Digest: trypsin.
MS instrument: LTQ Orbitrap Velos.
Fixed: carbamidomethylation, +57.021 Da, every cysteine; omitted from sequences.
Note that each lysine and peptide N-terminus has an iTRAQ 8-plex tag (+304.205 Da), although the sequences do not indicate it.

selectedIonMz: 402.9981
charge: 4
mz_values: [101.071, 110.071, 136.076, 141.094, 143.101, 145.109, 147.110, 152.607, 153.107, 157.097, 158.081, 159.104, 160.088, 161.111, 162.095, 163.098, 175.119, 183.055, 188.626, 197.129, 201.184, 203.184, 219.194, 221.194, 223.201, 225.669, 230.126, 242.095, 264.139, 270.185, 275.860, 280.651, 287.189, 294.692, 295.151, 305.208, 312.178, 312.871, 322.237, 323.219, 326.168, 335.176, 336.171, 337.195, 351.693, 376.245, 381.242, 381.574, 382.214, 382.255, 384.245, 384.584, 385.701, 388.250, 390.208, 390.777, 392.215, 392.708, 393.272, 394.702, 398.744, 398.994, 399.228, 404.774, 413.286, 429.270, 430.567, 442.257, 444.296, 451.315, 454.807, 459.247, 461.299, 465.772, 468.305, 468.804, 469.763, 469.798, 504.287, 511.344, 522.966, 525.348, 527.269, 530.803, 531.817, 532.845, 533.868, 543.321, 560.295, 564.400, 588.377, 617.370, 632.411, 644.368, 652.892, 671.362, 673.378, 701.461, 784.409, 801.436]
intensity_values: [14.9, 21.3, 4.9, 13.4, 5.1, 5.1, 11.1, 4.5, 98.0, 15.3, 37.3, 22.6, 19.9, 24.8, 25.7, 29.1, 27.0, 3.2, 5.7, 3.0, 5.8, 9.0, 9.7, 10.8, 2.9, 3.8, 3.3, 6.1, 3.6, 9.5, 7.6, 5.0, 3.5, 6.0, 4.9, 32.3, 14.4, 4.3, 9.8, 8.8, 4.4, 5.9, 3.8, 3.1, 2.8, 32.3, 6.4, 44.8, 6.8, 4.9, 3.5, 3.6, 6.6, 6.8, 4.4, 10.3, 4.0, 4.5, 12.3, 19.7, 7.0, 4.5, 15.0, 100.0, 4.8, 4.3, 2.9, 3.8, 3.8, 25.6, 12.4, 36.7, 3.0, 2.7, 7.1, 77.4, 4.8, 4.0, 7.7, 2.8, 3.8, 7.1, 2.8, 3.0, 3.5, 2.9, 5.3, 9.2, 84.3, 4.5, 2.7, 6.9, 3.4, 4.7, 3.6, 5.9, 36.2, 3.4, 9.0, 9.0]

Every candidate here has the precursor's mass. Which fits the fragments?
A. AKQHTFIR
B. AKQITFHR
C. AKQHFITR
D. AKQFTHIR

Answer: B, AKQITFHR.

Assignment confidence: 0.99
Fragment assignments: Imm-Q at 101.071 | Imm-H at 110.071 | y1 at 175.119 | y3++ at 230.126 | y4++ at 280.651 | y2-NH3 at 295.151 | y2 at 312.178 | y5++ at 337.195 | b1 at 376.245 | y6-H2O++ at 392.215 | y6-NH3++ at 392.708 | precursor-NH3++++ at 398.744 | precursor-NH3++++ isotope at 398.994 | b2++ at 404.774 | y3 at 459.247 | b3++ at 468.804 | b4++ at 525.348 | y4 at 560.295 | y7++ at 617.370 | y5 at 673.378 | y6-NH3 at 784.409 | y6 at 801.436